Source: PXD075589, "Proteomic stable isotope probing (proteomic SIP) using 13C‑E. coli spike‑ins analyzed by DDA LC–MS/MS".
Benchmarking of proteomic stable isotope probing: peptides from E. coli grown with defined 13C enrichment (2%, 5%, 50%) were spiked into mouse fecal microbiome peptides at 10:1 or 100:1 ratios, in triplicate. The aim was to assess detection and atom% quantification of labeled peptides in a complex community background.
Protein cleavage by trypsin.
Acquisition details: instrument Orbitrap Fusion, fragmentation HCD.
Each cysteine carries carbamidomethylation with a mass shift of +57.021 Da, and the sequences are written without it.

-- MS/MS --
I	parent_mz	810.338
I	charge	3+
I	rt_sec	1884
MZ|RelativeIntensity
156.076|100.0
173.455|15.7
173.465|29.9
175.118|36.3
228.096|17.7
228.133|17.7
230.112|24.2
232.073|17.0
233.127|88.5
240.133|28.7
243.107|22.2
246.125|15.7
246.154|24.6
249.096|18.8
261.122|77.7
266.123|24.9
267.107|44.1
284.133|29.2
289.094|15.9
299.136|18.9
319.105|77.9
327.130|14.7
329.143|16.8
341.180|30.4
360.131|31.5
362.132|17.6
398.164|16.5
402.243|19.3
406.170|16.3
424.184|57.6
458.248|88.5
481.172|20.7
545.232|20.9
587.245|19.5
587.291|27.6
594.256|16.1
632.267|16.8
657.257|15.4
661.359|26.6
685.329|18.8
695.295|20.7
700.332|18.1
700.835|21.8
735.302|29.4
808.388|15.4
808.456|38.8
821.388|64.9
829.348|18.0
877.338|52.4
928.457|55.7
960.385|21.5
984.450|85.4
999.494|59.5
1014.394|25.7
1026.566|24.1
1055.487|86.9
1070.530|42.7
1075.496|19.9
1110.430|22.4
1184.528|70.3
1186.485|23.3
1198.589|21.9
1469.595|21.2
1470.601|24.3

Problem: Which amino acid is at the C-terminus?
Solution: Histidine, symbol H.

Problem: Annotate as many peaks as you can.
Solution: y1 +H at 156.076 | y2 +Q at 284.133 | y6 at 657.257 | y8 +GY at 877.338 | y9 +H at 1014.394 | y13 at 1469.595 | y13²⁺ at 735.302 | b2 +YP at 261.122 | b3 +Y at 424.184 | b4 +Y at 587.245 | b6 +NQ at 829.348 | b7 +M at 960.385 | b9 +PE at 1186.485 | y2-H2O at 266.123 | y2-NH3 at 267.107 | b3-H2O at 406.170 | a2 at 233.127 | y13 13C at 1470.601

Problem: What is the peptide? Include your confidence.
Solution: YPYYNQMPETQHGYGNSDQH (confident, 99%)

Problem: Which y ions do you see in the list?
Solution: y1, y2, y6, y8, y9 and y13.

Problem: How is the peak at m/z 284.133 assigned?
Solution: The ion y2 gives the peak at m/z 284.133; it corresponds to the last 2 residues (QH), charge 1+.